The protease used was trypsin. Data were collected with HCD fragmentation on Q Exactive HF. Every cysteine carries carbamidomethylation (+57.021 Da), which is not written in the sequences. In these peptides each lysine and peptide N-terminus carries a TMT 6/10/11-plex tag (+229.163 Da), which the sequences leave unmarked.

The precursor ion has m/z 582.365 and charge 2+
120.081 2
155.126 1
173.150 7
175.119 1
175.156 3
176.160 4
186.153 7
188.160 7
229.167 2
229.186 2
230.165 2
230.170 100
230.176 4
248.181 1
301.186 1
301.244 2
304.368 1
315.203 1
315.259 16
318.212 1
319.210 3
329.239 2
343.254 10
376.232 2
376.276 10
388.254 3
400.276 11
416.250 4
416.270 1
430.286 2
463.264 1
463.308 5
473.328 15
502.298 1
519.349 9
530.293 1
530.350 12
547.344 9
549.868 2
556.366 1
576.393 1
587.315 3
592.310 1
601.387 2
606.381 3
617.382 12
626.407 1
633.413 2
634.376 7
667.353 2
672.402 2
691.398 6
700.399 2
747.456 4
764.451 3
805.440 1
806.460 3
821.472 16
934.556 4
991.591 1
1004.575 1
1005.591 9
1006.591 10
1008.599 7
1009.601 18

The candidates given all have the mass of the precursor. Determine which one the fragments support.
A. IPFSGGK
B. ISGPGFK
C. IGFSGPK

IGFSGPK, labeled C. Count the b and y ions that match: 3 for A, 4 for B and 11 for C.

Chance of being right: 99%
Fragment assignments: 120.081: F immonium | 230.170: intact tag | 315.259: a1 | 343.254: b1 | 376.276: y1 | 400.276: b2 | 473.328: y2 | 519.349: a3 | 530.350: y3 | 547.344: b3 | 606.381: a4 | 617.382: y4 | 634.376: b4 | 691.398: b5 | 764.451: y5 | 821.472: y6